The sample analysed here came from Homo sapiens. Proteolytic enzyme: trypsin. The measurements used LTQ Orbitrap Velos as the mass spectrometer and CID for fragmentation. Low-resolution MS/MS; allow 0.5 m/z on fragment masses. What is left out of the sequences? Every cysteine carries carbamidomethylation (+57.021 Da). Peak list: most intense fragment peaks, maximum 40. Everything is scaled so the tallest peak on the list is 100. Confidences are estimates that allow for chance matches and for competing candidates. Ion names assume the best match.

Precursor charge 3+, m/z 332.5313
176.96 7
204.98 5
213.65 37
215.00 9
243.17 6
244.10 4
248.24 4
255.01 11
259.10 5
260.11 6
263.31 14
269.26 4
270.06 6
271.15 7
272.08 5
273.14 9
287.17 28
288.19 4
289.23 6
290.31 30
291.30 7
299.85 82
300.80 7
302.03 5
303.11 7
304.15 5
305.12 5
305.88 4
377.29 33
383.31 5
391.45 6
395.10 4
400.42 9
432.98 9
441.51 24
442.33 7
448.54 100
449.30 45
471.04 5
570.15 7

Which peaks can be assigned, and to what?
ion	m/z
y3 2+	213.65
y4 2+	271.15
y6 2+	400.42
y7 2+	448.54
y7 3+	299.85
b5	570.15

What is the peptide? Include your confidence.
VPEEDLK(+4.03)R(+6.02) - 0.85